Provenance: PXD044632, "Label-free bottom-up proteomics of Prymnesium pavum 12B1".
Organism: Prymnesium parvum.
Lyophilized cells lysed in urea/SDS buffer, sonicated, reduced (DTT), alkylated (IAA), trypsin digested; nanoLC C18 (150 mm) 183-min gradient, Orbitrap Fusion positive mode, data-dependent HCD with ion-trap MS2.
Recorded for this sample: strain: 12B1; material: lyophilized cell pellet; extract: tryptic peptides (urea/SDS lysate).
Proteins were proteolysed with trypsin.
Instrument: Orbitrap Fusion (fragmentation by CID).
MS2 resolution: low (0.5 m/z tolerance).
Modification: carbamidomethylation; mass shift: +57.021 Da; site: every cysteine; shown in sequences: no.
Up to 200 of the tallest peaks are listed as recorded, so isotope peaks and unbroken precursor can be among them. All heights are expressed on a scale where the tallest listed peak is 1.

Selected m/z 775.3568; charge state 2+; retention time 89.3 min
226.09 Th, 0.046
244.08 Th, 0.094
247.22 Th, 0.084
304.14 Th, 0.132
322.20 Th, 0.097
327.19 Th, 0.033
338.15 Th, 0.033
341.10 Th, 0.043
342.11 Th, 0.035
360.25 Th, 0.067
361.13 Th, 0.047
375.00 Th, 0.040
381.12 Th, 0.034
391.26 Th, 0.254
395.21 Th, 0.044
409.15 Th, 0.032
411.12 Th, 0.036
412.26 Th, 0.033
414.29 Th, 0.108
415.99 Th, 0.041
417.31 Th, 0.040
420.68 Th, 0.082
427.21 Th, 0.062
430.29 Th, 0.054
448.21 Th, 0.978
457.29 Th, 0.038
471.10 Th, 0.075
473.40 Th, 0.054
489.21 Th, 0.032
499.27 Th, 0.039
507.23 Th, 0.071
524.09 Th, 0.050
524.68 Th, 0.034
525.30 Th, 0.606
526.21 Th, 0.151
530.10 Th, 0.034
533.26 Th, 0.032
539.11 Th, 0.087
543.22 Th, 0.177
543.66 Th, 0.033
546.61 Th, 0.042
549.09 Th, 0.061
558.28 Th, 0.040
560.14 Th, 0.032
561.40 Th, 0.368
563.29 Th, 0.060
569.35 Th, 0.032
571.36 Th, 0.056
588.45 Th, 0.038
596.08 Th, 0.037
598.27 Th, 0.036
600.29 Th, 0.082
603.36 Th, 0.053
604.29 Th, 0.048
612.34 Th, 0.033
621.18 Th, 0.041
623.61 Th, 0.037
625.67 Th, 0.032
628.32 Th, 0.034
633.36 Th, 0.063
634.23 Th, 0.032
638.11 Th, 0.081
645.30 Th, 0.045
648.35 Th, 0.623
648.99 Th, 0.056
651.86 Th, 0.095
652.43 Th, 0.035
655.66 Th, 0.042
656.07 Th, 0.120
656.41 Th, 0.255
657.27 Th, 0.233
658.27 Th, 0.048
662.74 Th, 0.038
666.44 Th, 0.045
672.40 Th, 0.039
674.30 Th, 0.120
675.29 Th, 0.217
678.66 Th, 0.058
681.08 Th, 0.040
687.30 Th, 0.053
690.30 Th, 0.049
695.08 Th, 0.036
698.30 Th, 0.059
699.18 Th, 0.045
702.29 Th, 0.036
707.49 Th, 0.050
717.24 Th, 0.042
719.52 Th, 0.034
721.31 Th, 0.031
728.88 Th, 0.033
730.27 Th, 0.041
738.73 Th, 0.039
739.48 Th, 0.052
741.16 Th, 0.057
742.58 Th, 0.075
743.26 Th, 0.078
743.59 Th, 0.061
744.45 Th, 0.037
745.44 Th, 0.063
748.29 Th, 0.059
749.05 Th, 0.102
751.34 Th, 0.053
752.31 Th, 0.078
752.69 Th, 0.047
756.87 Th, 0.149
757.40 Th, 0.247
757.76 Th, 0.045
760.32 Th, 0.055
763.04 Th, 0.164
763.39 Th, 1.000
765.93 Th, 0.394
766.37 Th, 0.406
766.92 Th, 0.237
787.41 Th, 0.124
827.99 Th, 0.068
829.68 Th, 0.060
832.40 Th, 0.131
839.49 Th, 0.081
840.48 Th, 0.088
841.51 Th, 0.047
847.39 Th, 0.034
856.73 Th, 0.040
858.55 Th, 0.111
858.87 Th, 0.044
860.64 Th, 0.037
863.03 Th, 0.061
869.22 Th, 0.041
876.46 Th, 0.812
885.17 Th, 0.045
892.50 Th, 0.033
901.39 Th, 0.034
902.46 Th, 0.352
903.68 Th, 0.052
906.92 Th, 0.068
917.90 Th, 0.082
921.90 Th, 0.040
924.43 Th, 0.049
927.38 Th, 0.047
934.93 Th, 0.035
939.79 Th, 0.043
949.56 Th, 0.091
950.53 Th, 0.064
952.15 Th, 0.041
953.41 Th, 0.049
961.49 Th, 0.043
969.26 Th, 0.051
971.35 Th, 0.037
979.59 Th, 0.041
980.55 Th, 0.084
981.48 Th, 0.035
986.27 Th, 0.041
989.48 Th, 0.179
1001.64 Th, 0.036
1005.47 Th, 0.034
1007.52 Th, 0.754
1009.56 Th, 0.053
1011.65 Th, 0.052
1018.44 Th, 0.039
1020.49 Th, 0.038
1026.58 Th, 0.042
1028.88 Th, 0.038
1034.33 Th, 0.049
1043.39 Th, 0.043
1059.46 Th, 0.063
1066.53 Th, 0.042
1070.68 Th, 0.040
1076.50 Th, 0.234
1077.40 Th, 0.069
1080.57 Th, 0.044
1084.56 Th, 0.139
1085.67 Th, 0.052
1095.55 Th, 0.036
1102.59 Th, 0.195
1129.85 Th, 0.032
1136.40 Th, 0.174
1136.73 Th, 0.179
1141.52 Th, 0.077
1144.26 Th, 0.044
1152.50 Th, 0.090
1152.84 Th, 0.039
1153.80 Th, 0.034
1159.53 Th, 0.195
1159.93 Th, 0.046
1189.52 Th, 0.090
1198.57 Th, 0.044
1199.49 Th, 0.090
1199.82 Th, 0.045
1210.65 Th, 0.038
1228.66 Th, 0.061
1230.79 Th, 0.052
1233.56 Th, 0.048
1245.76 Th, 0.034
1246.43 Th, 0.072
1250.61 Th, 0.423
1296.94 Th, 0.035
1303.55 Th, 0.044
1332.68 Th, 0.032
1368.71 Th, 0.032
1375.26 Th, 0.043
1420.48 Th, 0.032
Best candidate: EAVNEMLDSLGSER (near certain, 99%)
PTMs: none
Elemental formula: C62H104N18O26S
Monoisotopic mass: 1548.7090 Da
Precursor error: -6.4 ppm
From protein: Uroporphyrinogen decarboxylase (AB1Y20_015118, A0AB34JZU2)
Position in protein: 383-396
Taxon: Prymnesium parvum
Precursor neutral mass: 1548.699 Da
Annotated peaks:
304.14 → y2
391.26 → y3
414.29 → b4
448.21 → y4
525.30 → b5-H2O
543.22 → b5
561.40 → y5
648.35 → y6
656.41 → b6-H2O
674.30 → b6
675.29 → y12 2+
763.39 → y7
766.37 → precursor-H2O 2+
787.41 → b7
858.55 → y8-H2O
876.46 → y8
902.46 → b8
989.48 → b9
1007.52 → y9
1084.56 → b10-H2O
1085.67 → b10-H2O isotope
1102.59 → b10
1141.52 → b11-H2O
1159.53 → b11
1233.56 → y11-NH3
1250.61 → y11
1332.68 → y12-NH3